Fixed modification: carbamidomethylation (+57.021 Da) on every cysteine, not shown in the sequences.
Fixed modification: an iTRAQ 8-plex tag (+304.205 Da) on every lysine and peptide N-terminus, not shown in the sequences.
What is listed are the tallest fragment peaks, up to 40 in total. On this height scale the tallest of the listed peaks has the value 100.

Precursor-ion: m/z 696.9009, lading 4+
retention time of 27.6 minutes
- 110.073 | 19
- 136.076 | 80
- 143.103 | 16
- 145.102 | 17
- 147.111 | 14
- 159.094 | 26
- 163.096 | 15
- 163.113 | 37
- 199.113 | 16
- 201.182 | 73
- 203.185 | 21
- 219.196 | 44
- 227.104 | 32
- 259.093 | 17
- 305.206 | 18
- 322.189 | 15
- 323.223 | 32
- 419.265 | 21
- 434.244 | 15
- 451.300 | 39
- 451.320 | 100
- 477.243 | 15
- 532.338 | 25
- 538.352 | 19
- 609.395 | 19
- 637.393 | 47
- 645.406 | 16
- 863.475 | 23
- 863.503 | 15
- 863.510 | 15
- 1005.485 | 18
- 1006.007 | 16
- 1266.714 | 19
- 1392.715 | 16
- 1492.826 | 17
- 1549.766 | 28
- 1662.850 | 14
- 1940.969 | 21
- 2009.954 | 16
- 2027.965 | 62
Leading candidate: RLDHAVGNVPELAPAVNYLK (60%)
Neutral mass: 2783.574 Da
Peak annotations:
- 110.073 | 19 <imm. H>
- 136.076 | 80 <imm. Y>
- 143.103 | 16 <n/a>
- 145.102 | 17 <n/a>
- 147.111 | 14 <n/a>
- 159.094 | 26 <n/a>
- 163.096 | 15 <n/a>
- 163.113 | 37 <n/a>
- 199.113 | 16 <n/a>
- 201.182 | 73 <n/a>
- 203.185 | 21 <n/a>
- 219.196 | 44 <n/a>
- 227.104 | 32 <n/a>
- 259.093 | 17 <n/a>
- 305.206 | 18 <n/a>
- 322.189 | 15 <n/a>
- 323.223 | 32 <n/a>
- 419.265 | 21 <n/a>
- 434.244 | 15 <n/a>
- 451.300 | 39 <n/a>
- 451.320 | 100 <y1>
- 477.243 | 15 <n/a>
- 532.338 | 25 <n/a>
- 538.352 | 19 <n/a>
- 609.395 | 19 <n/a>
- 637.393 | 47 <n/a>
- 645.406 | 16 <n/a>
- 863.475 | 23 <n/a>
- 863.503 | 15 <n/a>
- 863.510 | 15 <n/a>
- 1005.485 | 18 <n/a>
- 1006.007 | 16 <n/a>
- 1266.714 | 19 <b9>
- 1392.715 | 16 <n/a>
- 1492.826 | 17 <b11>
- 1549.766 | 28 <n/a>
- 1662.850 | 14 <n/a>
- 1940.969 | 21 <n/a>
- 2009.954 | 16 <n/a>
- 2027.965 | 62 <n/a>

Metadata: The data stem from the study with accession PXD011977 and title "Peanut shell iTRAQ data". The sample is from Arachis hypogaea. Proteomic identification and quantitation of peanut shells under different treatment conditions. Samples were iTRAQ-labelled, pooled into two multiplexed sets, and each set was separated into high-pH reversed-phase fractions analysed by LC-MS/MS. Sample conditions: run type: fraction series; material: shell; extract: high-pH reversed-phase peptide fraction; itraq channels: mixed treatment conditions. Protein digestion was performed with trypsin. Note that the instrument was TripleTOF 5600.